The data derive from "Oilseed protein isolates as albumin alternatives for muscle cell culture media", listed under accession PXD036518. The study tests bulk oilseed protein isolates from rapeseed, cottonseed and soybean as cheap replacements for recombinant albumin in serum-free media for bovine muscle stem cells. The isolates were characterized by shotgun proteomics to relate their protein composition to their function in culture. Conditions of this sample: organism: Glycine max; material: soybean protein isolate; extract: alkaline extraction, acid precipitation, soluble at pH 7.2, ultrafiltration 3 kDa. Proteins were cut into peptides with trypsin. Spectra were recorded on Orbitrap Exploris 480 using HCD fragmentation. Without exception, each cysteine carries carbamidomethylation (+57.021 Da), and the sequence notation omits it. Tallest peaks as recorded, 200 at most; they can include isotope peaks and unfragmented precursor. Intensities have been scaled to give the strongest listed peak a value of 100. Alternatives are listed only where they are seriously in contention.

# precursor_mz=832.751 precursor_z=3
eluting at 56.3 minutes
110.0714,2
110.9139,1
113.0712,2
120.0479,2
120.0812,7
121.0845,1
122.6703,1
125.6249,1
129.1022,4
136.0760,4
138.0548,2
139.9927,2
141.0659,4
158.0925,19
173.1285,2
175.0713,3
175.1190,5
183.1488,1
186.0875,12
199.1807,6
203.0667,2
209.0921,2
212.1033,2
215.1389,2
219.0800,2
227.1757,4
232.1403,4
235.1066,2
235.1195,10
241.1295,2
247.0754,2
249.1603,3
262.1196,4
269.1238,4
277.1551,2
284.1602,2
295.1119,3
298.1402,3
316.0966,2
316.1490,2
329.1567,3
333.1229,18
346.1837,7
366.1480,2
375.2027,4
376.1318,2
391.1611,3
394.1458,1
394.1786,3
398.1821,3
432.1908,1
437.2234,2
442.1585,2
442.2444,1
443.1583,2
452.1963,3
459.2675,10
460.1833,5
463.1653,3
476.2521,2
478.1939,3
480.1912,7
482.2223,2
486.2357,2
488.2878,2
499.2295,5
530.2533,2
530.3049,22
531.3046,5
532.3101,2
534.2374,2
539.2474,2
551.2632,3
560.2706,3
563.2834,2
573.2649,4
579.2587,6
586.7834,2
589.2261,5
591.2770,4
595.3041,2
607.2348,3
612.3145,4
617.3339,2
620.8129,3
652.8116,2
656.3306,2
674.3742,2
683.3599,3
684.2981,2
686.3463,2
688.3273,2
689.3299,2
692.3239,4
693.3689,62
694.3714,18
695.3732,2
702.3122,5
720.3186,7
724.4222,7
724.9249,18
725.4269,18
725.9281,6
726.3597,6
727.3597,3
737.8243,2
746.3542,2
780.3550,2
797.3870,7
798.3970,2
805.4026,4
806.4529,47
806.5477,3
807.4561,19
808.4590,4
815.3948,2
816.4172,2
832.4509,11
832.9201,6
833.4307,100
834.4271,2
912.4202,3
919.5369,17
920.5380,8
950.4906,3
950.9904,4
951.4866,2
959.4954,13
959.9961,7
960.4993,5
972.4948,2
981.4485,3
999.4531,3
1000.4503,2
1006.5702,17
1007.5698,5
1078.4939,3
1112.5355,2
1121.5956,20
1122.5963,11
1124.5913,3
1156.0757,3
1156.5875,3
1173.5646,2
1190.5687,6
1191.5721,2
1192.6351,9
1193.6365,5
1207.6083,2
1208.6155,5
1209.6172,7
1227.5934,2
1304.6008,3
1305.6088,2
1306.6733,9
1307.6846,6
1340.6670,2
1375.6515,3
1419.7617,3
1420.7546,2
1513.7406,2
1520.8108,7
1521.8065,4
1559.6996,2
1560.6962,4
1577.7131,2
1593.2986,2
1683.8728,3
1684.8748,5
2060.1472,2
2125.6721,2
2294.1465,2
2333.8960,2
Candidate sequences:
1. NAM[+15.9949]FVPHYTLNAN[+0.9840]SIIYALNGR, probability 99%
Molecular formula: C112H170N30O33S
Intensity explained: 60%
Backbone bonds with an ion: 19 of 21
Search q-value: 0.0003
Source protein: Glycinin G2 (GY2, P04405)
Location: 357-378
Neutral mass: 2495.231 Da
Identified fragments:
- y1, 175.1190
- y2, 232.1403
- y3, 346.1837
- y4, 459.2675
- y5, 530.3049
- y6, 693.3689
- y7, 806.4529
- y8, 919.5369
- y9, 1006.5702
- y10, 1121.5956
- y11, 1192.6351
- y12, 1306.6733
- y13, 1419.7617
- y14, 1520.8108
- y15, 1683.8728
- y17++, 959.4954
- y20++, 1156.0757
- b2, 186.0875
- b3, 333.1229
- b4, 480.1912
- b5, 579.2587
- b9++, 539.2474
- b10, 1190.5687
- b11, 1304.6008
- b11++, 652.8116
- b12, 1375.6515
- b12++, 688.3273
- b14, 1577.7131
- y3-NH3, 329.1567
- y4-NH3, 442.2444
- y17-H2O++, 950.4906
- y17-NH3++, 950.9904
- y20-NH3, 2294.1465
- b3-CH4SO, 269.1238
- b3-NH3, 316.0966
- b4-NH3, 463.1653
- b6-CH4SO, 612.3145
- b7-H2O++, 398.1821
- b10-H2O++, 586.7834
- b14-H2O, 1559.6996
- b14-H2O++, 780.3550
- a2, 158.0925
- a4, 452.1963
- a5, 551.2632
- internal N[+0.9840]S-CO, 175.0713
- internal II-CO, 199.1807
- internal N[+0.9840]S, 203.0667
- internal TL, 215.1389
- internal AM[+15.9949], 219.0800
- internal II, 227.1757
- internal YA, 235.1066
- internal PH, 235.1195
- internal IY-CO, 249.1603
- internal IY, 277.1551
- internal M[+15.9949]F, 295.1119
- internal N[+0.9840]SI-H2O, 298.1402
- internal N[+0.9840]SI, 316.1490
- internal AM[+15.9949]F, 366.1480
- internal M[+15.9949]FV, 394.1786
- internal PHYT, 499.2295
- internal PHYTLN, 726.3597
- imm H, 110.0714
- imm F, 120.0812
- imm Y, 136.0760
- imm F iso1, 121.0845
- y5 iso1, 531.3046
- y5 iso2, 532.3101
- y6 iso1, 694.3714
- y6 iso2, 695.3732
- internal PHYTLN iso1, 727.3597
- y7 iso1, 807.4561
- y7 iso2, 808.4590
- y8 iso1, 920.5380
- y17-NH3++ iso1, 951.4866
- y17++ iso1, 959.9961
- y17++ iso2, 960.4993
- y9 iso1, 1007.5698
- y10 iso1, 1122.5963
- y20++ iso1, 1156.5875
- b10 iso1, 1191.5721
- y11 iso1, 1193.6365
- b11 iso1, 1305.6088
- y12 iso1, 1307.6846
- y13 iso1, 1420.7546
- y14 iso1, 1521.8065
- y15 iso1, 1684.8748